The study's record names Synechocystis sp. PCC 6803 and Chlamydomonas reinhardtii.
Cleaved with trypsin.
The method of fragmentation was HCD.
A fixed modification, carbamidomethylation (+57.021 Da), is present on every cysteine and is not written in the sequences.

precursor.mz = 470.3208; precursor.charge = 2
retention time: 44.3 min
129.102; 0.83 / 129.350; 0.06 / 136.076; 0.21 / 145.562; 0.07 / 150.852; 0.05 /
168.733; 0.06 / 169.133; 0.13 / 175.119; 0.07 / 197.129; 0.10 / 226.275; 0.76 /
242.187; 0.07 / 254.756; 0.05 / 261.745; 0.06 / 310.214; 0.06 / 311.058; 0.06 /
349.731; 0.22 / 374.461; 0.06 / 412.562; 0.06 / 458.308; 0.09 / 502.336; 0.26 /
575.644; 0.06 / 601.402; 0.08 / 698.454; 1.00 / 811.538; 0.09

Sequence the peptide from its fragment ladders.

Precursor: m/z 470.3208; charge: 2+; neutral mass: 938.627 Da.

Stepping through the y ions from the C-terminus, beginning from water plus a proton (19.018):
y1 175.119: +156.101 = R
y? 502.336: +327.217 = a gap that this step does not resolve
y? 601.402: +99.066 = V
y? 698.454: +97.052 = P
y? 811.538: +113.084 = L/I
Gap between the last y ion and the whole peptide (MH+): 128.10 = K

These steps get as far as KLPV[gap 327.217]R, leaving the gaps open. Mass does not tell L from I, so L stands for either.

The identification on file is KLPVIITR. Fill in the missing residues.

- IIT: calculated 327.216, observed 327.217
The whole peptide comes to 938.628 Da, against 938.627 measured.

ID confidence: secure
Assigned peaks:
y1	175.119
b2	242.187
int LPV	310.214
y6++	349.731
y4	502.336
y5	601.402
y6	698.454
y7	811.538